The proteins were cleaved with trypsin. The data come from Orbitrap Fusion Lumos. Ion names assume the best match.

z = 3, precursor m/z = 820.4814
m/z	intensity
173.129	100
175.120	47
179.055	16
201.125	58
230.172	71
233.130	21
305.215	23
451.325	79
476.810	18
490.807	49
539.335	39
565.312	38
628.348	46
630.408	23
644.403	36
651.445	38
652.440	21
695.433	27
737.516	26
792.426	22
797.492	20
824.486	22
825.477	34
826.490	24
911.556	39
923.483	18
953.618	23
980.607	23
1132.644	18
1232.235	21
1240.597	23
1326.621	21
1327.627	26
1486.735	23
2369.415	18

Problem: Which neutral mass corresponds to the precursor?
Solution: Neutral mass: 2458.422 Da; formula: (m/z − 1.00728) × 3.

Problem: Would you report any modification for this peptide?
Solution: Yes. Present: a TMTpro tag on the N-terminus, a TMTpro tag on K1, carbamidomethylation on C8 and a TMTpro tag on K13.

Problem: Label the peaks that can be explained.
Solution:
305.215,whole tag
451.325,y1
490.807,b3^2
539.335,b4^2
644.403,b6^2
651.445,y3
737.516,b1
911.556,y5
980.607,b3

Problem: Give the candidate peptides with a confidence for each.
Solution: [+304.2071]-K[+304.2071]NEPPLTC[+57.0215]PYSLK[+304.2071]
Estimated confidence: 99%

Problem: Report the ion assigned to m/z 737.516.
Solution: At m/z 737.516: b1, corresponding to the first residue (K), charge 1+.

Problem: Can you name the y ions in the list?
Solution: y1, y3 and y5.

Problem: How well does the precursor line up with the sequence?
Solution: Taking 820.4765 as the calculated m/z, the error equals +6.0 ppm.

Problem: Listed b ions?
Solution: b1, b3, b4 and b6.